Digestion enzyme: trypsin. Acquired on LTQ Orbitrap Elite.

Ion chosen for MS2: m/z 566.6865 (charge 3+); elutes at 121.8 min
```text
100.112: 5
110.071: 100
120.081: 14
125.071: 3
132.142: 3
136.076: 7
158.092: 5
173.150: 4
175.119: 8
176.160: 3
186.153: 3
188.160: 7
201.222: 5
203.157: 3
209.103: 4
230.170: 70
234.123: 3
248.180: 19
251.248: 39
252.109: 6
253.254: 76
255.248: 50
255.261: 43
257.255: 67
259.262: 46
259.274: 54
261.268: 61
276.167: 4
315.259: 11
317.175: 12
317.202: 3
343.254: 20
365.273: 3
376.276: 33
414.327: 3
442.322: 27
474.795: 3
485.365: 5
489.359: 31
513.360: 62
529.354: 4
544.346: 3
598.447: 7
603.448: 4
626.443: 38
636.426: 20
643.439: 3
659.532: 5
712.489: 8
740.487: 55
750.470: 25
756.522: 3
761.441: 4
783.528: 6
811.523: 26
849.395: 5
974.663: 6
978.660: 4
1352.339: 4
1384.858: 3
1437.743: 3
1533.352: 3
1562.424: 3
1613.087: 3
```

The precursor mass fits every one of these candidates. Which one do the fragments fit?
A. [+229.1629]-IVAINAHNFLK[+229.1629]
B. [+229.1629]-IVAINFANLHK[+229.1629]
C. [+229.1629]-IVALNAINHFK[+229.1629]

It is A, [+229.1629]-IVAINAHNFLK[+229.1629]. Matches among the b and y ions: 11 for A, 6 for B and 7 for C.

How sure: 99%
Labelled peaks: 110.07 immonium H, 120.08 immonium F, 209.10 AH internal, 230.17 tag ion, 252.11 HN internal, 315.26 a1, 343.25 b1, 376.28 y1, 414.33 a2, 442.32 b2, 474.80 b7++, 485.37 a3, 489.36 y2, 513.36 b3, 598.45 a4, 626.44 b4, 636.43 y3, 712.49 a5, 740.49 b5, 750.47 y4, 783.53 a6, 811.52 b6